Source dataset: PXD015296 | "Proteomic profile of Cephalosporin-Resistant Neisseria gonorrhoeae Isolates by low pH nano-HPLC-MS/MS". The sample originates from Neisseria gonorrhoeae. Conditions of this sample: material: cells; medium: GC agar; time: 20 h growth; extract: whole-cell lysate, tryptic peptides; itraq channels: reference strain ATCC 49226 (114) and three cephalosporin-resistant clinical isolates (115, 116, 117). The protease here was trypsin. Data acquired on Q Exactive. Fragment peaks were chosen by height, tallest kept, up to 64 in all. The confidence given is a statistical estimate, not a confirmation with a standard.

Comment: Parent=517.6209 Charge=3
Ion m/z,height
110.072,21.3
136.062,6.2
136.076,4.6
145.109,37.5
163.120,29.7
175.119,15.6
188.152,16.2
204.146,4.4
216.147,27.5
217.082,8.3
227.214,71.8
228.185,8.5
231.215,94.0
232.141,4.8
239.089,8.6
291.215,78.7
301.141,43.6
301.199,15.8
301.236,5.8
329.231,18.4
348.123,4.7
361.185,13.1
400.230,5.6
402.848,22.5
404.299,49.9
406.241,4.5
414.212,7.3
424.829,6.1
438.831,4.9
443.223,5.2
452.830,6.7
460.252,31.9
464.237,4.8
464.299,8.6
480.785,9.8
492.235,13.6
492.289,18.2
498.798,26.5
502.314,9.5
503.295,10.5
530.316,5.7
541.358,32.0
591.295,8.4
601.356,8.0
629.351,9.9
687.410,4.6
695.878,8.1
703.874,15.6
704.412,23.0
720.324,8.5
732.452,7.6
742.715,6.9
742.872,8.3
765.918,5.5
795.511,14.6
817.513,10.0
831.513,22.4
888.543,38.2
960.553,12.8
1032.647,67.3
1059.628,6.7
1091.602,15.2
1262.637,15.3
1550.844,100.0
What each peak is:
  1550.844 precursor
  145.109 tag ion
  460.252 y4
  831.513 y6
  175.119 y1
  1091.602 b7
  361.185 b2
  960.553 y7
  629.351 b9-H2O²⁺
  480.785 y7²⁺
  720.324 b5
  591.295 b4
  732.452 y5
  1059.628 y8
  530.316 y8²⁺
  443.223 y4-NH3
  464.237 a3
  232.141 b1
  204.146 a1
Candidate peptides:
#1 [iTRAQ4plex]-SEMVEVK[iTRAQ4plex]PSTR (99%)
PTMs: an iTRAQ 4-plex tag on the N-terminus and an iTRAQ 4-plex tag on K7
Molecular formula: C60[13C]6H115N17[15N]2O21S
Matched intensity: 26%
Cleavages seen: 8 of 10
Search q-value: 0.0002
Taxon: Neisseria gonorrhoeae
Neutral mass: 1549.841 Da
Stretches of unproven order: P8-T10